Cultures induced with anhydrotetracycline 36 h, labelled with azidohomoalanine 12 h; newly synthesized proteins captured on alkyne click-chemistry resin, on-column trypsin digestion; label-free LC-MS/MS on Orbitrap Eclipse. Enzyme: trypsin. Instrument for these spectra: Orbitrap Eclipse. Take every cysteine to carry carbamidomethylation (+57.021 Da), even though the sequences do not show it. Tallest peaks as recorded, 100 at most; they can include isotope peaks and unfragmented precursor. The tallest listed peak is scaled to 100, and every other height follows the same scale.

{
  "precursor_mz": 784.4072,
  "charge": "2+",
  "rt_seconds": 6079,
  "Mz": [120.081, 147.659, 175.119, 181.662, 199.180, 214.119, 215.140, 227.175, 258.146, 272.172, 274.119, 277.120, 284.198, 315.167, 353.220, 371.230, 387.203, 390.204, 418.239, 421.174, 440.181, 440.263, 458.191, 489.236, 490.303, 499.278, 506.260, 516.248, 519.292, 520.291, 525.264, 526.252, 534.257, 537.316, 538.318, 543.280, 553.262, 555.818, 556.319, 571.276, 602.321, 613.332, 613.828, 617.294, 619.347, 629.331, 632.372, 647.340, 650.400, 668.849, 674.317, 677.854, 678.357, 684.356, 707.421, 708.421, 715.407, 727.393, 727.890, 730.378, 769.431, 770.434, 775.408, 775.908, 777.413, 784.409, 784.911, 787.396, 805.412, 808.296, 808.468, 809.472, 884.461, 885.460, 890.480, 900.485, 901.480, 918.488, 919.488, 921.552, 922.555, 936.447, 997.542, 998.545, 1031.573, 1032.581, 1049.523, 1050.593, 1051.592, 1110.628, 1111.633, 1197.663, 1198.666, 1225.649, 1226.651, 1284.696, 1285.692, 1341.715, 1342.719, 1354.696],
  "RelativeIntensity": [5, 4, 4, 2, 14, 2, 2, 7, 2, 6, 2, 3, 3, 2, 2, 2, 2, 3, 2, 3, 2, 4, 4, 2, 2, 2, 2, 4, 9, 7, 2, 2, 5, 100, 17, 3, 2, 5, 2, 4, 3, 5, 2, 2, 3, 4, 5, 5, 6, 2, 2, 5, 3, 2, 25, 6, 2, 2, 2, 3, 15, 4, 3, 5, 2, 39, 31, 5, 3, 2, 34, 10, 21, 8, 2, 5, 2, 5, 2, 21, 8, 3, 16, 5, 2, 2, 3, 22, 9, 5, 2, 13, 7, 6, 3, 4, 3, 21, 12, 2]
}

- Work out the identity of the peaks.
  175.119 y1; 214.119 b3; 418.239 y4; 440.181 b5-H2O; 458.191 b5; 499.278 y9^2; 519.292 y5; 525.264 b10^2; 543.280 a6; 553.262 b6-H2O; 555.818 y10^2; 556.319 y10^2 isotope; 571.276 b6; 613.332 y11^2; 613.828 y11^2 isotope; 632.372 y6; 668.849 y12-H2O^2; 677.854 y12^2; 678.357 y12^2 isotope; 684.356 b7; 727.393 y13^2; 727.890 y13^2 isotope; 769.431 y7; 770.434 y7 isotope; 775.408 p-H2O^2; 775.908 p-NH3^2; 784.409 p^2; 784.911 p^2 isotope; 884.461 y8; 885.460 y8 isotope; 936.447 b9; 997.542 y9; 998.545 y9 isotope; 1049.523 b10; 1110.628 y10; 1111.633 y10 isotope; 1225.649 y11; 1226.651 y11 isotope; 1354.696 y12

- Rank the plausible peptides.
  1) GGVEDLIDHITSGVR	99%
Probably mixed in: LLGSFELTGIPPAPR, 2+, precursor 784.45. Ions: 227.175 b2; 272.172 y2; 284.198 b3; 371.230 b4; 440.263 y4; 537.316 y5; 647.340 b6; 650.400 y6; 707.421 y7; 808.468 y8; 921.552 y9; 1031.573 b10; 1050.593 y10; 1197.663 y11; 1284.696 y12; 1341.715 y13